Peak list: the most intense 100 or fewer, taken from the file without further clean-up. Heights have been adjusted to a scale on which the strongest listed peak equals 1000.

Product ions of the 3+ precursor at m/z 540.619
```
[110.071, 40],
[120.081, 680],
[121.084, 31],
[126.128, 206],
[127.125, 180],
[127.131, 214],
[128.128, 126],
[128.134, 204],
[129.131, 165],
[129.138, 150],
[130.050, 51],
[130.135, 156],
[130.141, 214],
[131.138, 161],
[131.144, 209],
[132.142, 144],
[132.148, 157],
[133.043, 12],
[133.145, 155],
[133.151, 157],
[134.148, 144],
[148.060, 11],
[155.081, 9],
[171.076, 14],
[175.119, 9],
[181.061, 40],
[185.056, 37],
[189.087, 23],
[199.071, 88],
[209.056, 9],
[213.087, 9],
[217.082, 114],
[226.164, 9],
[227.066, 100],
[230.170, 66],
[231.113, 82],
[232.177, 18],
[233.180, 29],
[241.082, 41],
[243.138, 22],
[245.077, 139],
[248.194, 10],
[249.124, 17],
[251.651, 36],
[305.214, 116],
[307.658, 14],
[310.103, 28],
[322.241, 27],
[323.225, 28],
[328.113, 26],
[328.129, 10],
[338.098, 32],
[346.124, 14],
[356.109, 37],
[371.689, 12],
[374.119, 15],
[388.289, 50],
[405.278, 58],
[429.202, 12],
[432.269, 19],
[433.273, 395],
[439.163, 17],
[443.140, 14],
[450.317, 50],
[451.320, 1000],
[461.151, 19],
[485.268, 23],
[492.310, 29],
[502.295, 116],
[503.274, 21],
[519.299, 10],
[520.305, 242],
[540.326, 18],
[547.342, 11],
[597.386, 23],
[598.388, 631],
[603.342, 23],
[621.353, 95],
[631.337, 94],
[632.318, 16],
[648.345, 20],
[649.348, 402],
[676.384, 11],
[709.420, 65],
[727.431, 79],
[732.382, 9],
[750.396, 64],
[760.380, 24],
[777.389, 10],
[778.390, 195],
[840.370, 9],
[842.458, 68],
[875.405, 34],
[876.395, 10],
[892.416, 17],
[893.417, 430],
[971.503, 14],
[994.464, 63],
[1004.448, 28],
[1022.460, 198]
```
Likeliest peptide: (tmtpro)-QSEEDEFK(tmtpro) [99%]
Modified residues: a TMTpro tag on the N-terminus and a TMTpro tag on K8 | Calculated monoisotopic mass: 1618.8336 Da | Explained intensity: 89% | Bond coverage: 7 of 7 | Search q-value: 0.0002
Peak assignments:
120.081	F immonium
121.084	F immonium isotope
126.128	reporter ion
127.125	reporter ion
127.131	reporter ion
128.128	reporter ion
128.134	reporter ion
129.131	reporter ion
129.138	reporter ion
130.135	reporter ion
130.141	reporter ion
131.138	reporter ion
131.144	reporter ion
132.142	reporter ion
132.148	reporter ion
133.145	reporter ion
133.151	reporter ion
134.148	reporter ion
189.087	SE-CO internal
199.071	SE-H2O internal
217.082	SE internal
226.164	y1^2+
227.066	ED-H2O internal
245.077	ED internal
305.214	tag ion
328.113	SEE-H2O internal
346.124	SEE internal
356.109	EED-H2O internal
374.119	EED internal
405.278	a1
433.273	b1
451.320	y1
461.151	SEED internal
492.310	a2
502.295	b2-H2O
503.274	b2-NH3
520.305	b2
598.388	y2
621.353	a3
631.337	b3-H2O
632.318	b3-NH3
649.348	b3
709.420	y3-H2O
727.431	y3
750.396	a4
760.380	b4-H2O
778.390	b4
842.458	y4
875.405	b5-H2O
876.395	b5-NH3
893.417	b5
971.503	y5
994.464	a6
1004.448	b6-H2O
1022.460	b6

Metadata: The sample is from Rattus norvegicus. Sample details: material: hippocampus; time: young adult (8 weeks old at start); tmt mix: ethanol gavage and water gavage rats; fraction: 10. The digest was prepared with trypsin. Tandem mass spectra were obtained on Q Exactive HF.